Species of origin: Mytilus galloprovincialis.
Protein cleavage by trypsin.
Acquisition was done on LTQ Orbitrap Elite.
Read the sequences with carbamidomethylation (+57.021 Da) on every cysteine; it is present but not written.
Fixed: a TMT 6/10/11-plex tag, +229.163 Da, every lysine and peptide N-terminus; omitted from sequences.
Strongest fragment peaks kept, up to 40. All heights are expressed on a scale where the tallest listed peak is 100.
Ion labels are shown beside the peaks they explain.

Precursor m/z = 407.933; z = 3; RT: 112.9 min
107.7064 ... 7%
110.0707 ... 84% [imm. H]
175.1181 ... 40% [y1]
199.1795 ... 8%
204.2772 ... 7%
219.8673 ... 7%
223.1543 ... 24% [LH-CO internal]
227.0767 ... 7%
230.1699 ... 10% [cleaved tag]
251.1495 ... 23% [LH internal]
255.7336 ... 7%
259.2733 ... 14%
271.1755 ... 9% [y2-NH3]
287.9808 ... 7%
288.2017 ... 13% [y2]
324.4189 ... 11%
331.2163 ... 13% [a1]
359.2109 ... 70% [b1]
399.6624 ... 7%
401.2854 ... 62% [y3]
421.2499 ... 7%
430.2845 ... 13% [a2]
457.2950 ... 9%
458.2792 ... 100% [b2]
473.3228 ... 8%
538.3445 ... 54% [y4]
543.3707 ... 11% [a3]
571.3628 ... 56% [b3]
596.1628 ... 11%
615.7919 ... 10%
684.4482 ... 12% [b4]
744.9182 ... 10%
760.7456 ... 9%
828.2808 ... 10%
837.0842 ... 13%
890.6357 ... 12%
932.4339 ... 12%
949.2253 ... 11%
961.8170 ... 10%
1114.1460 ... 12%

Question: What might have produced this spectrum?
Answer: EVLLHLIR
Chance of being right: 99%

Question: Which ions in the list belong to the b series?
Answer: b1, b2, b3 and b4.

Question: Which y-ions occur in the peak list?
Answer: y1, y2, y3 and y4.

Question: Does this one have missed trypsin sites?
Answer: None were missed.

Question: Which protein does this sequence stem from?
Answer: Uncharacterized protein (MGAL_10B090952, A0A8B6DKE0), residues 119 to 126 (shared; other genes: 1).